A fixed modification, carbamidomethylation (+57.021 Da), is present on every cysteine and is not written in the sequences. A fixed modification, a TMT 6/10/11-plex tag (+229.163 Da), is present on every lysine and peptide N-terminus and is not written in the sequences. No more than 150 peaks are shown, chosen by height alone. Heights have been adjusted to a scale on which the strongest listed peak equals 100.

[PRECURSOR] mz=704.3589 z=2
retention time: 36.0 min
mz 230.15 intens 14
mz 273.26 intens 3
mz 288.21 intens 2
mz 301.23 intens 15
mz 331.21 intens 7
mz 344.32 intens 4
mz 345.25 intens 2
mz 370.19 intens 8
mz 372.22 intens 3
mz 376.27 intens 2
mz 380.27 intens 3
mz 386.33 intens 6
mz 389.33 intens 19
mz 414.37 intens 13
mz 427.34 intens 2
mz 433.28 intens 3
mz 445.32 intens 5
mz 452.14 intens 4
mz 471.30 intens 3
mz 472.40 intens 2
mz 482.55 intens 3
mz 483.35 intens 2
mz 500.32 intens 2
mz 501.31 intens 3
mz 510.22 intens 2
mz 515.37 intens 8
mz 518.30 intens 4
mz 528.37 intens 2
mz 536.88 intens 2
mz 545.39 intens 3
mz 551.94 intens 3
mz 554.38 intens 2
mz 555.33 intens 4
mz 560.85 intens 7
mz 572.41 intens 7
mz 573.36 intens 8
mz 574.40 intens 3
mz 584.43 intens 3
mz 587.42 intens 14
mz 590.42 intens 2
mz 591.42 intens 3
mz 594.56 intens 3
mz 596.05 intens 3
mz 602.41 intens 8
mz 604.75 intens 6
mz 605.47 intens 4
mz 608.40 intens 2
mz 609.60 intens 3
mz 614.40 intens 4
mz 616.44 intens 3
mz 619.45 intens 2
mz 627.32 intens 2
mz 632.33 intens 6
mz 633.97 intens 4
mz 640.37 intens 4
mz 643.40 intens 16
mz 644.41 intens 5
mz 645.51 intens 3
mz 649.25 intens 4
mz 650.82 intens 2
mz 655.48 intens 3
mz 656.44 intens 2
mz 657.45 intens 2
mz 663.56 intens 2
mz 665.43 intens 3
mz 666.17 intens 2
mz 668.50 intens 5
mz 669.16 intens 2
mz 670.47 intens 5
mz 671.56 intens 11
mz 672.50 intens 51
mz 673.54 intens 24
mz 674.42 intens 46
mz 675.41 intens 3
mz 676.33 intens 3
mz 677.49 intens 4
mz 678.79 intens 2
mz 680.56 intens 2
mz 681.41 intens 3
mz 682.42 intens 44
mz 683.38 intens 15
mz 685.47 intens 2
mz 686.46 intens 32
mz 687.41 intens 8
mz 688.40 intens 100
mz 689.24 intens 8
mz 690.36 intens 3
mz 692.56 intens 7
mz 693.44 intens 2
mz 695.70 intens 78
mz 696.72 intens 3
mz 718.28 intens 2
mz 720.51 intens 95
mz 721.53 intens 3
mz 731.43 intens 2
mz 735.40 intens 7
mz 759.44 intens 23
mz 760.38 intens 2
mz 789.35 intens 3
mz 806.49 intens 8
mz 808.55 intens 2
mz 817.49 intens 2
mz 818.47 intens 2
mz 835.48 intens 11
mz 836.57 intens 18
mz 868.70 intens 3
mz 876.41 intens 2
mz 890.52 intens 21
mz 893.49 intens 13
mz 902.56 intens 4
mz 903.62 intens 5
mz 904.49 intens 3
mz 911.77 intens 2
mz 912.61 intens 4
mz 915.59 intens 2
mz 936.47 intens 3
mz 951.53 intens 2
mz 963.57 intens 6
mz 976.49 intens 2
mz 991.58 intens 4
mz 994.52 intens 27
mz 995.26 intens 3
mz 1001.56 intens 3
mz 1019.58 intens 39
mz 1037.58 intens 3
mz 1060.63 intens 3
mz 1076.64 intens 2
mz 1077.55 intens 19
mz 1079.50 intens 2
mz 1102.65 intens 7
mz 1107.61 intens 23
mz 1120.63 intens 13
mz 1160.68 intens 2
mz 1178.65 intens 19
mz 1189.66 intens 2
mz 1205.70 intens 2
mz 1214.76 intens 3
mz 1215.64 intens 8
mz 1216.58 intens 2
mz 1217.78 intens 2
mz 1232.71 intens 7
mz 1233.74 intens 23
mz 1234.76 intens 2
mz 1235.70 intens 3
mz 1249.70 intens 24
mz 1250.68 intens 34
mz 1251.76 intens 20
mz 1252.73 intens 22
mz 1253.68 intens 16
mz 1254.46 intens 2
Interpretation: TNQDAMETLR - 99%
PTMs: only the fixed ones | Chemical formula: C54[13C]4H99N16[15N]O21S | Calculated monoisotopic mass: 1406.7027 Da | Share of listed intensity explained: 39% | Bonds covered: 9 of 9 | Source protein: Partitioning defective 3 homolog (PARD3, Q8TEW0) | Position in protein: 654-663 | Measured neutral mass: 1406.703 Da
Peak annotations: 288.21 (y2), 389.33 (y3), 518.30 (y4), 720.51 (y6), 835.48 (y7), 963.57 (y8), 1077.55 (y9), 331.21 (b1), 445.32 (b2), 573.36 (b3), 688.40 (b4), 759.44 (b5), 890.52 (b6), 1019.58 (b7), 1120.63 (b8), 1233.74 (b9), 500.32 (y4-H2O), 501.31 (y4-NH3), 817.49 (y7-H2O), 818.47 (y7-NH3), 427.34 (b2-H2O), 555.33 (b3-H2O), 670.47 (b4-H2O), 1001.56 (b7-H2O), 1102.65 (b8-H2O), 1215.64 (b9-H2O), 545.39 (a3), 695.70 (precursor-H2O 2+), 574.40 (b3 iso1), 689.24 (b4 iso1), 721.53 (y6 iso1), 760.38 (b5 iso1), 1234.76 (b9 iso1)

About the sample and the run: Organism of origin: Homo sapiens. Experimental condition: run type: fraction series; strain: Jurkat; material: cells; health: T-cell acute lymphoblastic leukemia cell line; time: 4 hours; tmt channels: vehicle (DMSO) x3, ALV1 1 µM, ALV2 1 µM; fraction: 20. Digestion of the proteins employed trypsin. Instrument used: Orbitrap Fusion Lumos. Fragmentation used: CID. Fragment tolerance: 0.5 m/z.